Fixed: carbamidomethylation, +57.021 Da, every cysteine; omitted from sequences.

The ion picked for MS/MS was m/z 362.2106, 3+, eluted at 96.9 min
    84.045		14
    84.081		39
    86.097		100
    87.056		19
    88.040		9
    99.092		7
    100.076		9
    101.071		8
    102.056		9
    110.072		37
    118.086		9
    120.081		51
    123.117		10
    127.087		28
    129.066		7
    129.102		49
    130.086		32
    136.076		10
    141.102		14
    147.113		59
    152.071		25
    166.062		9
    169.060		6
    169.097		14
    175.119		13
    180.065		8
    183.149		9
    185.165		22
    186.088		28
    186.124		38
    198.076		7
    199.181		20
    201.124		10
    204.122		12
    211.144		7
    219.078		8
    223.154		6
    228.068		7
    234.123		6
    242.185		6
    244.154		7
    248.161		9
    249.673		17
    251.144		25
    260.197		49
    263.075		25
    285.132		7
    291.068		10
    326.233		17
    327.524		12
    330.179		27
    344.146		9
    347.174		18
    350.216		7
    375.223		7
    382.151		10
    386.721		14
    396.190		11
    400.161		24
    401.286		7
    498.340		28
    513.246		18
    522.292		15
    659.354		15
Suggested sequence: NVVIHFDLK
Confidence: confident
PTMs: none | Monoisotopic mass: 1083.6077 Da | Precursor error: +2.1 ppm | Bonds covered: 6 of 8 | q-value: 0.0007 | From protein: beta-N-acetylhexosaminidase (hex-2, G5EFL1) | Neutral mass: 1083.610 Da | Residues whose order the peaks leave open: N1-V3
Annotated peaks: imm K-NH3 at 84.081 | imm L/I at 86.097 | a1 at 87.056 | imm D at 88.040 | imm H at 110.072 | imm F at 120.081 | y1-H2O at 129.102 | y1-NH3 at 130.086 | y1 at 147.113 | a2 at 186.124 | y2-H2O at 242.185 | y2 at 260.197 | y5²⁺ at 330.179 | int(VIH) at 350.216 | y3 at 375.223 | y6²⁺ at 386.721 | int(HFD) at 400.161 | int(IHFD) at 513.246 | y4 at 522.292 | y5 at 659.354

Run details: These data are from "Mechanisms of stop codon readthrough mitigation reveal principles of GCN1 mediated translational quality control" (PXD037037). The study covers Caenorhabditis elegans and Homo sapiens. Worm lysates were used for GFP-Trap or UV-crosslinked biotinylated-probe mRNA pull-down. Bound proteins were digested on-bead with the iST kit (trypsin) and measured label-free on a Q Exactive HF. Protein cleavage by trypsin. Instrument = Q Exactive HF; fragmentation = HCD.